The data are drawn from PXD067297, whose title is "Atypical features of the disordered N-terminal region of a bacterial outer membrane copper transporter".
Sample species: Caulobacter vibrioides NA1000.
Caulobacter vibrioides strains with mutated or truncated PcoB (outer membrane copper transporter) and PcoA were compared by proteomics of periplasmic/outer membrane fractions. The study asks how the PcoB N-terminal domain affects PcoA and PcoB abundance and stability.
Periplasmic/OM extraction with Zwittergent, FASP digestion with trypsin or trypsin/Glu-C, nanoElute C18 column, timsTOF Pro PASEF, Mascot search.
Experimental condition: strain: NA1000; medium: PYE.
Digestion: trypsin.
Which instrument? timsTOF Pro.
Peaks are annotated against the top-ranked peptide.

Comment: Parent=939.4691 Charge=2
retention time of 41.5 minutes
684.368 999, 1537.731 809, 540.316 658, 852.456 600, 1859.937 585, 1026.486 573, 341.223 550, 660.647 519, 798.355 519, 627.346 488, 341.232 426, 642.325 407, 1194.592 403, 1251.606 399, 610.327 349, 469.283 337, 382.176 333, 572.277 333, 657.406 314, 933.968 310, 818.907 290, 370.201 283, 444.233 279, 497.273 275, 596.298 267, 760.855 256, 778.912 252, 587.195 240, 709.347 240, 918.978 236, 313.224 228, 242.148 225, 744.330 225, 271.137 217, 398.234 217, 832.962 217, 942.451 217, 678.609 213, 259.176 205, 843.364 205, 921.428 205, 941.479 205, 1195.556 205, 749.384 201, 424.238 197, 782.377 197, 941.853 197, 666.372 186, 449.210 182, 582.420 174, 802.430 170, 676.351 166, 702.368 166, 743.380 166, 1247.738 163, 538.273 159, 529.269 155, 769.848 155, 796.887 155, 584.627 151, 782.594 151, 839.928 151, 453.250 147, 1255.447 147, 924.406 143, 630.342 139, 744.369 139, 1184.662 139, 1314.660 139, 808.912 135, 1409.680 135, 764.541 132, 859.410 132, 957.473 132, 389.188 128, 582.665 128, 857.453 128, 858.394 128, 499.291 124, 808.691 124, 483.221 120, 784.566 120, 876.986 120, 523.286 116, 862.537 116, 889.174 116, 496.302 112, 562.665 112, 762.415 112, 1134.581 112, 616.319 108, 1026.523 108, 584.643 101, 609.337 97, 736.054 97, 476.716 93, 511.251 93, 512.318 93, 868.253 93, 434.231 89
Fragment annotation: 242.148: b3; 313.224: a4; 341.223: b4; 382.176: y3; 469.283: b5; 512.318: a6; 523.286: b6-17; 540.316: b6; 609.337: b7-18; 610.327: b7-17; 627.346: b7; 642.325: y5; 684.368: b8; 743.380: y6; 760.855: y15-17(2+); 808.912: b17-17(2+); 818.907: y16(2+); 852.456: b10; 858.394: y7; 1026.486: y9; 1194.592: y11; 1251.606: y12; 1409.680: y14; 1537.731: y15
Match: ALGVQASGPAPADTLFHPE
ID confidence: 99%
Formula: C84H128N22O27
Calculated monoisotopic mass: 1876.9319 Da
Explained intensity: 38%
Bond coverage: 11 of 18
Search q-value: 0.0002
Protein's organism: Caulobacter vibrioides
Precursor neutral mass: 1876.924 Da
Order not fixed by the main ion series: A1-G3, P9-A10, P11-A12, L15-F16, H17-E19